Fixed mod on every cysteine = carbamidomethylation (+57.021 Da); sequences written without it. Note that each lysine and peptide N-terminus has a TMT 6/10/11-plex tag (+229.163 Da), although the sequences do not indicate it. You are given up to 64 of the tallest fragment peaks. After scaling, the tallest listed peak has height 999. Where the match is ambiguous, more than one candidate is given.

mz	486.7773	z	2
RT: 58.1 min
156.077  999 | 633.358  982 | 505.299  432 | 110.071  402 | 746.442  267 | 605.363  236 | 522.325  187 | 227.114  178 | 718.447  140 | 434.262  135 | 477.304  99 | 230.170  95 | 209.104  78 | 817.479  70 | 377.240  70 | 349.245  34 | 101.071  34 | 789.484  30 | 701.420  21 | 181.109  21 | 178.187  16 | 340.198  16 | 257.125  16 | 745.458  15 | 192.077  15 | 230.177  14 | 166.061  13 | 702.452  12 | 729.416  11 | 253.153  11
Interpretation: FGAQLAH
Conf.: firm, 99%
Modified residues: only the fixed ones | Precursor error: +0.9 ppm | Cleavages seen: 6 of 6 | Taxon: Homo sapiens | Observed mass: 971.540 Da | Peptide ends: one end was not made by the enzyme
Assignments:
156.077  999 (y1) | 633.358  982 (b4) | 505.299  432 (b3) | 110.071  402 (H immonium) | 746.442  267 (b5) | 605.363  236 (a4) | 522.325  187 (none) | 227.114  178 (y2) | 718.447  140 (a5) | 434.262  135 (b2) | 477.304  99 (a3) | 230.170  95 (intact tag) | 209.104  78 (y2-H2O) | 817.479  70 (b6) | 377.240  70 (b1) | 349.245  34 (a1) | 101.071  34 (Q immonium) | 789.484  30 (a6) | 701.420  21 (none) | 181.109  21 (none) | 178.187  16 (none) | 340.198  16 (y3) | 257.125  16 (int. GAQ) | 745.458  15 (none) | 192.077  15 (none) | 230.177  14 (none) | 166.061  13 (none) | 702.452  12 (none) | 729.416  11 (b5-NH3) | 253.153  11 (none)

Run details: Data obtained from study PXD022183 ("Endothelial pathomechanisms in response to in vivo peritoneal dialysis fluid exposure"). Origin (species): Homo sapiens. Proteins were proteolysed with trypsin. Instrument = Q Exactive; fragmentation = HCD.